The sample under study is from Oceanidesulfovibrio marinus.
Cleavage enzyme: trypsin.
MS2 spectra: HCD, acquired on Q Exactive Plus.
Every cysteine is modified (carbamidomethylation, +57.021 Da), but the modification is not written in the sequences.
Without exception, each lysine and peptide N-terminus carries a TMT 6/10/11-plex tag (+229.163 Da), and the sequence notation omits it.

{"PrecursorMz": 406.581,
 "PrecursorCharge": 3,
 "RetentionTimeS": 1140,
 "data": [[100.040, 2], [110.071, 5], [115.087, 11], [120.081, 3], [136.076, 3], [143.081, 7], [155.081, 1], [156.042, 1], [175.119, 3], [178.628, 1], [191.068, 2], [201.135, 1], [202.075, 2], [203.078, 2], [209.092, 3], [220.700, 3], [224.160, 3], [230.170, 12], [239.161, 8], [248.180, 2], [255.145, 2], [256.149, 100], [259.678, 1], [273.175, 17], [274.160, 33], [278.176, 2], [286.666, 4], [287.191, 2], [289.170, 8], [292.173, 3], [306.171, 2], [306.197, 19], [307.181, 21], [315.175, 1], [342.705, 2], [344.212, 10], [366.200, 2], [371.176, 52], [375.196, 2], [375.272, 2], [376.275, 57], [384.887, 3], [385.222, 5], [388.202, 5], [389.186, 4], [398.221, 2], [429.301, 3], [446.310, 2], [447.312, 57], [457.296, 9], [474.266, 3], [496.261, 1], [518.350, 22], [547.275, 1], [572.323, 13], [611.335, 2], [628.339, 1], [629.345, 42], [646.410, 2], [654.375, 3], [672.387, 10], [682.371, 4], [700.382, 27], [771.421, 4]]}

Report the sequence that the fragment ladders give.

Given a precursor m/z of 406.581 and a charge of 3+, the neutral mass equals 1216.721 Da.

From the C-terminus, the y series, with water plus one proton (19.018) as its origin:
y1 376.275: +357.257 = K(+229.16)
y2 447.312: +71.037 = A
y3 518.350: +71.038 = A
y ion 646.410: +128.060 = possibly Q, or A + G (order not shown)
Gap between the last y ion and the whole peptide (MH+): 571.32 = residues left unassigned

From a start of one proton (1.007), the b ions read from the N-terminal end:
b1 344.212: +343.205 = N with the terminal +229.16
b2 457.296: +113.084 = L/I
b3 572.323: +115.027 = D
b4 629.345: +57.022 = G
b5 700.382: +71.037 = A
b6 771.421: +71.039 = A
Whole peptide (MH+, less water) minus the last b ion: 428.30 = possibly A + K(+229.16) (order not shown)

The spectrum matches NLDGAAAK, whose calculated mass is 1216.718 Da. Note that the steps do not separate L from I.

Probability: 99%
Fragment assignments: 224.160 is y2²⁺, 230.170 is cleaved tag, 259.678 is y3²⁺, 344.212 is b1, 376.275 is y1, 429.301 is a2, 447.312 is y2, 457.296 is b2, 518.350 is y3, 572.323 is b3, 611.335 is b4-H2O, 629.345 is b4, 646.410 is y5, 672.387 is a5, 682.371 is b5-H2O, 700.382 is b5, 771.421 is b6